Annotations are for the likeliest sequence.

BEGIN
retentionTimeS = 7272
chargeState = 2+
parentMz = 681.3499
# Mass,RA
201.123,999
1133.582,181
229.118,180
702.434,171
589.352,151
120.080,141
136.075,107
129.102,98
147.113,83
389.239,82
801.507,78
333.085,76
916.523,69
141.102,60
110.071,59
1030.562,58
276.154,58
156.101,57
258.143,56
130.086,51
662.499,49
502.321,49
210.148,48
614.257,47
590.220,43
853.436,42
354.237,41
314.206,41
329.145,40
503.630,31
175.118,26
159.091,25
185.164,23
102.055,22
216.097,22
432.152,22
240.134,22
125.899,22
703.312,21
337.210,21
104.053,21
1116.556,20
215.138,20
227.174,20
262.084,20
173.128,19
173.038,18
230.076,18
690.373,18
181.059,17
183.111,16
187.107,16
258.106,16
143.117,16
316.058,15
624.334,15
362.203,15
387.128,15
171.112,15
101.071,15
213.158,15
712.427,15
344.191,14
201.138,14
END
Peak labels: [(147.113, "y1 +K"), (276.154, "y2 +E"), (389.239, "y3 +L"), (502.321, "y4 +L"), (589.352, "y5 +S"), (702.434, "y6 +L"), (801.507, "y7 +V"), (916.523, "y8 +D"), (1030.562, "y9 +N"), (1133.582, "y10 +C"), (229.118, "b2 +DI"), (129.102, "y1-H2O"), (130.086, "y1-NH3"), (258.143, "y2-H2O"), (1116.556, "y10-NH3"), (201.123, "a2"), (185.164, "internal VL-CO"), (213.158, "internal VL"), (227.174, "internal LL"), (230.076, "internal ND"), (314.206, "internal LSL"), (329.145, "internal NDV"), (333.085, "internal CND"), (432.152, "internal CNDV"), (102.055, "immonium E")]
Sequence: DICNDVLSLLEK [99%]
Modifications: none; Monoisotopic mass: 1360.6908 Da; Bond coverage: 10 of 11; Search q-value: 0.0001; Protein's organism: Homo sapiens; Precursor neutral mass: 1360.685 Da; Stretches of unproven order: D1-I2

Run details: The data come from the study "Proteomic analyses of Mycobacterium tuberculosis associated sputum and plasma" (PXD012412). The study's record names Mycobacterium tuberculosis and Homo sapiens. Proteins were subjected to digestion with trypsin. The instrument was Q Exactive, and the fragmentation method was HCD.